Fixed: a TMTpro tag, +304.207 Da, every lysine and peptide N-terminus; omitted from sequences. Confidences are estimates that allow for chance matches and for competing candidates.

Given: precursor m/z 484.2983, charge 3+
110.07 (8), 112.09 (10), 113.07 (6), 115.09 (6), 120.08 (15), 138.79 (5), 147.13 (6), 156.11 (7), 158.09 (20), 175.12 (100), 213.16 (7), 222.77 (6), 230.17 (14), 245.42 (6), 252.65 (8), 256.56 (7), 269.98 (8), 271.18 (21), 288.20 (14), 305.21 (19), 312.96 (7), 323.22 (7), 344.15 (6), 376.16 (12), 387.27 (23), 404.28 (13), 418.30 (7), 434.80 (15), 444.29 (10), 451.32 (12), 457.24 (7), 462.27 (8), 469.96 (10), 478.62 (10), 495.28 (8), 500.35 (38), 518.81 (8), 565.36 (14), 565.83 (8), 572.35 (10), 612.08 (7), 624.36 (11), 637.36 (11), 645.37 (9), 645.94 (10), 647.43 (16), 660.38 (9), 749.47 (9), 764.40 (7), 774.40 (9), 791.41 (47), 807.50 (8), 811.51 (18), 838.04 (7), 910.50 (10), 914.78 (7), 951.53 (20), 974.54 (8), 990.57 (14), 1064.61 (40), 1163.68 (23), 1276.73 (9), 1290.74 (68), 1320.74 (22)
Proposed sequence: RQNTFLVLR
Certainty: 99%
Alternative assignments: n/a
Modified residues: only the fixed ones | Chemical formula: C59[13C]7H112N18[15N]2O16 | Theoretical neutral mass: 1449.8741 Da | Precursor mass error: -0.7 ppm | Intensity explained: 43% | Source protein: Aspartate--tRNA ligase, mitochondrial (Dars2, Q8BIP0) | Residues: 75-83 | Observed mass: 1449.873 Da | Stretches of unproven order: Q2-T4
Fragment annotation:
m/z 175.12: y1+
m/z 288.20: y2+
m/z 387.27: y3+
m/z 500.35: y4+
m/z 647.43: y5+
m/z 990.57: y8+
m/z 951.53: b5+
m/z 1064.61: b6+
m/z 1163.68: b7+
m/z 158.09: y1-NH3+
m/z 271.18: y2-NH3+
m/z 572.35: b2-NH3+
m/z 478.62: p-NH3+++
m/z 344.15: internal QNT
m/z 112.09: imm R-NH3
m/z 120.08: imm F
m/z 305.21: cleaved tag

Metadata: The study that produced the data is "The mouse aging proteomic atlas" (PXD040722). The material is from Mus musculus. The sample: strain: C57BL/6J; genotype: wild type; mixed in run: ages 6, 15, 24 and 30 months. The peptides come from proteins digested with trypsin. Data acquired on Orbitrap Fusion Lumos.